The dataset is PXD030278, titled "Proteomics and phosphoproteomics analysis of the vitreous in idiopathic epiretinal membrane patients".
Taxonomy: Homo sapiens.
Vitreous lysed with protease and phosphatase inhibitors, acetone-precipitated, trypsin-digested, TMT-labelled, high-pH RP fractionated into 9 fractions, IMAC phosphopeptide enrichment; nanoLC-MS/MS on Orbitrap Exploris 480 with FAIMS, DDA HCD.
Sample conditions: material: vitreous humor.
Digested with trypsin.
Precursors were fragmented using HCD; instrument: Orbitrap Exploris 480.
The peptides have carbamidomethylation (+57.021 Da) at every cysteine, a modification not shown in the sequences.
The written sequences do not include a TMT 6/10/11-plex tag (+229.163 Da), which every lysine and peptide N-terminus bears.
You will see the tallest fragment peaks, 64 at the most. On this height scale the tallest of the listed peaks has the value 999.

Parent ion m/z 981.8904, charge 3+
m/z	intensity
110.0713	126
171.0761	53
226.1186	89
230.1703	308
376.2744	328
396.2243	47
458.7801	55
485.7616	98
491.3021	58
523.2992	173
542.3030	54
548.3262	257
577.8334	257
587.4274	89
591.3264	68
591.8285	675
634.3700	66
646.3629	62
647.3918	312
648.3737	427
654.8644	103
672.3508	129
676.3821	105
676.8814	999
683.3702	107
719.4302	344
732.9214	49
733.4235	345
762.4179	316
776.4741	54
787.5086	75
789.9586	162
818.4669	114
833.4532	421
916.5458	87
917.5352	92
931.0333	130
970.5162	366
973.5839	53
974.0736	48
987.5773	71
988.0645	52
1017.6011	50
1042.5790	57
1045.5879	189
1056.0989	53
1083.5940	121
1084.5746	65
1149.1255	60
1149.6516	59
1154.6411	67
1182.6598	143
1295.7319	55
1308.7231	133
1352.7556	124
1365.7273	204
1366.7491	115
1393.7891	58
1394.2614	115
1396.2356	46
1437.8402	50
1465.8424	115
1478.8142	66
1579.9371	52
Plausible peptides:
1) KAEEEHLGILGPQLHADVGDK - 0.99
PTMs: only the fixed ones | Formula: C122[13C]12H218N31[15N]3O39 | Error: +2.0 ppm | Explained intensity: 79% | Bonds covered: 18 of 20 | Species: Homo sapiens | Precursor neutral mass: 2942.649 Da | Order not fixed by the main ion series: A2-E3, P12-Q13
Peak labels: 676.8814: b8(2+) | 591.8285: b6(2+) | 648.3737: b7(2+) | 833.4532: y6 | 970.5162: y7 | 733.4235: b9(2+) | 376.2744: y1 | 762.4179: y5 | 647.3918: y4 | 230.1703: intact tag | 548.3262: y3 | 1365.7273: y11 | 1045.5879: b5 | 523.2992: b5(2+) | 789.9586: b10(2+) | 1182.6598: b6 | 1308.7231: y10 | 931.0333: b13(2+) | 110.0713: imm(H) | 1352.7556: b8 | 1083.5940: y8 | 1465.8424: b9 | 818.4669: b11(2+) | 683.3702: y11(2+) | 654.8644: y10(2+) | 485.7616: y7(2+) | 226.1186: internal-PQ | 587.4274: b1 | 916.5458: b4 | 787.5086: b3 | 987.5773: b14(2+) | 1478.8142: y12 | 1149.1255: b17(2+) | 491.3021: y2 | 1295.7319: b7 | 458.7801: b4(2+) | 542.3030: y8(2+) | 1056.0989: b15(2+) | 1437.8402: a9 | 1017.6011: a5 | 396.2243: internal-LGPQ